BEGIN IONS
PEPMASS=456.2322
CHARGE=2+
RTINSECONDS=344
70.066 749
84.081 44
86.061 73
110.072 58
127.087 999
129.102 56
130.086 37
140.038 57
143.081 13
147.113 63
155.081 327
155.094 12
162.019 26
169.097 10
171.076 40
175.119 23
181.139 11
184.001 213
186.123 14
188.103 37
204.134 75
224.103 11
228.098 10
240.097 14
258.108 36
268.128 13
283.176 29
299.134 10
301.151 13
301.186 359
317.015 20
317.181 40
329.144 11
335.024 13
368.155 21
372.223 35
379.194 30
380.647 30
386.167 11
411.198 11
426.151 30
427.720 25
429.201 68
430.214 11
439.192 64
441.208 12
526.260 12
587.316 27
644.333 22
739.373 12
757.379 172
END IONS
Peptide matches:
  GPP(+15.99)GSAGAPGK (fairly high)
Modified residues: oxidation on P3 | Formula: C38H62N12O14 | Intensity explained: 78% | Bonds covered: 8 of 10 | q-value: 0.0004 | Taxon: Homo sapiens | Neutral mass: 910.450 Da
Peak labels:
70.066: imm. P
84.081: imm. K-NH3
127.087: a2
129.102: y1-H2O
130.086: y1-NH3
143.081: int(P(+15.99)G-CO)
147.113: y1
155.081: b2
169.097: int(AP)
171.076: int(P(+15.99)G)
186.123: y2-H2O
204.134: y2
240.097: int(P(+15.99)GS-H2O)
258.108: int(P(+15.99)GS)
268.128: b3
283.176: y3-H2O
301.186: y3
329.144: int(P(+15.99)GSA)
372.223: y4
379.194: y9²⁺
386.167: int(P(+15.99)GSAG)
427.720: y10²⁺
587.316: y7
644.333: y8
739.373: y9-H2O
757.379: y9

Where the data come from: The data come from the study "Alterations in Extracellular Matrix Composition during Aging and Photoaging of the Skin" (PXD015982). Material from Homo sapiens was analysed. The study examines how intrinsic aging and photoaging change the proteomic composition of the human dermal extracellular matrix. Skin from six donors in two groups (likely young and aged) was sampled at the hip, the inner arm (sun-protected) and the forearm (sun-exposed). Each sample was split into sequential cellular, soluble ECM and insoluble ECM fractions, which were analysed separately. Conditions of this sample: material: skin, inner arm (sun-protected). Proteins were cut into peptides with trypsin. Note that the instrument was LTQ Orbitrap Velos.